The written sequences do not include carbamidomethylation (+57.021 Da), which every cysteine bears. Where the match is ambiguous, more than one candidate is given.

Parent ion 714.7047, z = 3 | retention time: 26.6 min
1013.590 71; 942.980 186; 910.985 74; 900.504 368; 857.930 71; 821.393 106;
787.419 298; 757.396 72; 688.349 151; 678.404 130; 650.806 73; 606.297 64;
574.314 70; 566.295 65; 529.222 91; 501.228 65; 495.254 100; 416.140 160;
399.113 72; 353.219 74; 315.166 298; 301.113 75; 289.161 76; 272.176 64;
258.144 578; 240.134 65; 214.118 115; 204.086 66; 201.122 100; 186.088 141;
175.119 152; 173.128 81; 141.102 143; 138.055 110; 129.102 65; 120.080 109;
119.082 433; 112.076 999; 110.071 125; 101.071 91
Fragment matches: 175.119: y1 +R | 606.297: y5 | 821.393: y7 +SQ | 650.806: y11^2 | 857.930: y15^2 | 942.980: y17^2 +GL | 258.144: b2 +(+27.99)-TK | 315.166: b3 +G | 757.396: y7-64 | 910.985: y17-64^2 | 240.134: b2-18 | 101.071: immonium Q | 110.071: immonium H
Likeliest peptide: (+27.99)-TKGLSILTHDVQSQLNM(+15.99)GR
Estimated confidence: 15%
Alternatives: TK(+27.99)GLSILTHDVQSQLNM(+15.99)GR (15%); T(+27.99)KGLSILTHDVQSQLNM(+15.99)GR (5%); none of these (65%)

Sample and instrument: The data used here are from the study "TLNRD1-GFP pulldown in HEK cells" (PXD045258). The analysed material came from Homo sapiens. Sample details: strain: HEK293T; material: cell lysate; genotype: transient expression of GFP-TLNRD1; treatment: GFP-TLNRD1 bait; medium: DMEM with 10% fetal bovine serum; extract: GFP-Trap pulldown. Enzymatic digestion was performed using trypsin. Which instrument and fragmentation? Orbitrap Fusion Lumos and HCD.